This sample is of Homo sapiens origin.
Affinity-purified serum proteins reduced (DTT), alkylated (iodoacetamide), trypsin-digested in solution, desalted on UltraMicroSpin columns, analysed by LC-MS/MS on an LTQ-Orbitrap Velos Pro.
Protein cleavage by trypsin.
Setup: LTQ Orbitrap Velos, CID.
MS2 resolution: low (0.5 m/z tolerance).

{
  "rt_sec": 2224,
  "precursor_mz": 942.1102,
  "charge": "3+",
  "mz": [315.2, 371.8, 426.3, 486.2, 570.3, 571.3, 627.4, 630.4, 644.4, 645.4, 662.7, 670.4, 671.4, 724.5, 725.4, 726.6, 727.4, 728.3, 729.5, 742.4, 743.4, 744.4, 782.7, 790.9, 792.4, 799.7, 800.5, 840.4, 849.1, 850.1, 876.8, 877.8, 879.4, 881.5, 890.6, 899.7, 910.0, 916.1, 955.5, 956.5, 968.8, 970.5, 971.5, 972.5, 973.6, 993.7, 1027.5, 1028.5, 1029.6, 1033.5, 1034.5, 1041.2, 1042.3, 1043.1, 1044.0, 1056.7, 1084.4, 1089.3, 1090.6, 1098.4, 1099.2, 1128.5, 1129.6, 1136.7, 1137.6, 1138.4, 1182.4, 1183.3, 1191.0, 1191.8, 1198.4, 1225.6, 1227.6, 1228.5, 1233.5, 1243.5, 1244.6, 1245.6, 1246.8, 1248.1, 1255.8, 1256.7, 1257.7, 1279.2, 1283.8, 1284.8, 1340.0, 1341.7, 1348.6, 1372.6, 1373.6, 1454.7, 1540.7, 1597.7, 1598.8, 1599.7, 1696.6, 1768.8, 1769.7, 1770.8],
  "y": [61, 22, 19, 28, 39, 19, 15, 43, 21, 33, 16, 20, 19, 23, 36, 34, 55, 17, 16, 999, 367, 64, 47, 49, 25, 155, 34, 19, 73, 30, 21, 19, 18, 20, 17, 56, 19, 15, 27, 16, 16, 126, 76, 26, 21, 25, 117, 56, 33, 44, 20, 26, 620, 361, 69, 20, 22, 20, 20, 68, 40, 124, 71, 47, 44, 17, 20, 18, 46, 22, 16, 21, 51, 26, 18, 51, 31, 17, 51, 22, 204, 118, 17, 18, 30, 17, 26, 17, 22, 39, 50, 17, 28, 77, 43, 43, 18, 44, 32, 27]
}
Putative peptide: LRYHGDPMPC[Carbamidomethyl]PKEDTPNSVWEPAK
Est. probability: 99%
Modifications: carbamidomethylation on C10 | Molecular formula: C124H186N34O38S2 | Precursor mass error: -0.7 ppm | Intensity explained: 59% | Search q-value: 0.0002 | Source protein: Complement C1s subcomponent (C1S, P09871) | Protein positions: 285-308 | Measured neutral mass: 2823.309 Da | Order not shown by the fragments: L1-H4, G5-D6, P9-C10, P11-K12, P16-V19, P22-K24
Peak labels: 742.4 -> b(6), 1042.3 -> y(18)^2+, 743.4 -> b(6) iso1, 1255.8 -> b(21)^2+, 799.7 -> y(14)^2+, 970.5 -> b(8), 1128.5 -> y(10), 1027.5 -> y(9), 1597.7 -> y(14), 971.5 -> b(8) iso1, 849.1 -> b(14)^2+, 1129.6 -> y(10) iso1, 315.2 -> y(3), 1028.5 -> y(9) iso1, 1243.5 -> y(11), 1227.6 -> b(10), 1191.0 -> b(20)^2+, 630.4 -> y(5), 1598.8 -> y(14) iso1, 1372.6 -> y(12), 570.3 -> b(4), 1244.6 -> y(11) iso1, 1228.5 -> b(10) iso1, 993.7 -> y(17)^2+, 371.8 -> b(6)^2+, 1225.6 -> y(11)-H2O, 571.3 -> b(4) iso1